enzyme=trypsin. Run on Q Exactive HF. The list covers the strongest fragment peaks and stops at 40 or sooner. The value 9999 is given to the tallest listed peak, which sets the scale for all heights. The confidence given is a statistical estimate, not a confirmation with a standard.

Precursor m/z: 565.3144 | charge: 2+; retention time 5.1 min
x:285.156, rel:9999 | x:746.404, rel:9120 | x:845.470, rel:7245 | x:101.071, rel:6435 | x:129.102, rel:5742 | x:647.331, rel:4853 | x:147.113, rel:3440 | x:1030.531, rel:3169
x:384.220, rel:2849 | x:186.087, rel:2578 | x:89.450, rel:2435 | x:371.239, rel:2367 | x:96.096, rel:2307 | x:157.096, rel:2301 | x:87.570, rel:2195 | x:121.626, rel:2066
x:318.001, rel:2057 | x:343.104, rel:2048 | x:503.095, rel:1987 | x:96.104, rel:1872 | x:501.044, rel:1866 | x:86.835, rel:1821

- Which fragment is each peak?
  147.113 y1 +K; 647.331 y6; 746.404 y7 +V; 845.470 y8 +V; 157.096 b2 +VG; 285.156 b3 +Q; 384.220 b4 +V; 129.102 a2; 186.087 int GQ; 101.071 immonium Q

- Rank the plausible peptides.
  VGQVVEGDAKK, confident, 99%

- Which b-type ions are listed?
  b2, b3 and b4.

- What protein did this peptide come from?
  DUF6987 domain-containing protein (ASPBRDRAFT_130294, A0A1L9UDQ2), residues 410 to 420.

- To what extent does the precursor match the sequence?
  A theoretical m/z of 565.3142 puts the error at +0.3 ppm.